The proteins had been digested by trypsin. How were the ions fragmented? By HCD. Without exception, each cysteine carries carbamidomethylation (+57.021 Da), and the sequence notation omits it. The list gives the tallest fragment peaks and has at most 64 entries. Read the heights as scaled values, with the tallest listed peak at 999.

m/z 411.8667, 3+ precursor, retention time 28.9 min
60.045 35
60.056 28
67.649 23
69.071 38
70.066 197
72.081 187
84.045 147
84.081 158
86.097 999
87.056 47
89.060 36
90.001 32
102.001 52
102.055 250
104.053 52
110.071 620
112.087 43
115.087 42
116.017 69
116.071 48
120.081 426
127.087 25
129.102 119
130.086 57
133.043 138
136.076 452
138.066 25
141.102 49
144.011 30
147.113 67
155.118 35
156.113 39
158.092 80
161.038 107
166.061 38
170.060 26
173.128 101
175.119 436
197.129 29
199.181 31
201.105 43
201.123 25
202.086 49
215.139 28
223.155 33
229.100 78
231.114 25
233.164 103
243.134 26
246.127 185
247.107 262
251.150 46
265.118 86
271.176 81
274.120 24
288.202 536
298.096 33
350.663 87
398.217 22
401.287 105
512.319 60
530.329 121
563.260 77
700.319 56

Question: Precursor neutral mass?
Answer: 1232.578 Da, the result of (m/z minus 1.00728) times 3.

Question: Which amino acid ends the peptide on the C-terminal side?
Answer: Arginine (R).

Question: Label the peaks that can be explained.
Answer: 175.12 [y1 +R]; 288.20 [y2 +I]; 563.26 [y4 +CD]; 700.32 [y5 +H]; 350.66 [y5^2+]; 274.12 [b2 +CI]; 158.09 [y1-NH3]; 271.18 [y2-NH3]; 133.04 [a1]; 246.13 [a2]; 223.16 [int(IH-CO)]; 251.15 [int(IH)]; 298.10 [int(HC)]; 398.22 [int(FIH)]; 86.10 [imm L/I]; 110.07 [imm H]; 112.09 [imm R-NH3]; 120.08 [imm F]

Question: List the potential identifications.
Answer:
* CIFIHCDIR | 0.98

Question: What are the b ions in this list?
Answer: b2.

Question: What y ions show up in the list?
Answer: y1, y2, y4 and y5.